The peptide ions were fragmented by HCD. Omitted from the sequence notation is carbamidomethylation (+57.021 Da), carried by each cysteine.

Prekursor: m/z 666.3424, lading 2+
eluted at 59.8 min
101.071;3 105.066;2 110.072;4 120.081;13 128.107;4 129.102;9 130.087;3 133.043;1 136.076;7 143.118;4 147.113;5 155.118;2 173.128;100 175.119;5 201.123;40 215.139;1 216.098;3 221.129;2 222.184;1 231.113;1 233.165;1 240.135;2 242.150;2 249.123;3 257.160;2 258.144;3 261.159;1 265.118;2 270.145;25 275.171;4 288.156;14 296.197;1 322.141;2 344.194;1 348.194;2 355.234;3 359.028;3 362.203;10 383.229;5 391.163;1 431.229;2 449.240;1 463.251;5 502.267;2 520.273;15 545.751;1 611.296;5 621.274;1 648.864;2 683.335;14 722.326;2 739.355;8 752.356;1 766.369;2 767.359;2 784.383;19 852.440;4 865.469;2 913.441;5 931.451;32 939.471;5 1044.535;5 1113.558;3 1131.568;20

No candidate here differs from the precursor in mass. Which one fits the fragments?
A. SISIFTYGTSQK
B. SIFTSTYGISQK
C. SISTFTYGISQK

Answer: A, SISIFTYGTSQK. The counts of b and y ions that match are 12 for A, 7 for B and 8 for C.

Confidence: probable, 90%
Assigned peaks: 147.113 = y_1 +K; 275.171 = y_2 +Q; 362.203 = y_3 +S; 463.251 = y_4 +T; 520.273 = y_5 +G; 683.335 = y_6 +Y; 784.383 = y_7 +T; 931.451 = y_8 +F; 1044.535 = y_9 +I; 1131.568 = y_10 +S; 201.123 = b_2 +SI; 288.156 = b_3 +S; 129.102 = y_1-H2O; 130.087 = y_1-NH3; 257.160 = y_2-H2O; 258.144 = y_2-NH3; 344.194 = y_3-H2O; 502.267 = y_5-H2O; 766.369 = y_7-H2O; 767.359 = y_7-NH3; 913.441 = y_8-H2O; 1113.558 = y_10-H2O; 270.145 = b_3-H2O; 383.229 = b_4-H2O; 173.128 = a_2; 216.098 = int(SQ); 221.129 = int(FT-CO); 231.113 = int(FT-H2O); 233.165 = int(IF-CO); 249.123 = int(FT); 261.159 = int(IF); 265.118 = int(TY); 322.141 = int(TYG); 348.194 = int(SIF); 449.240 = int(SIFT); 101.071 = Q immonium; 120.081 = F immonium; 136.076 = Y immonium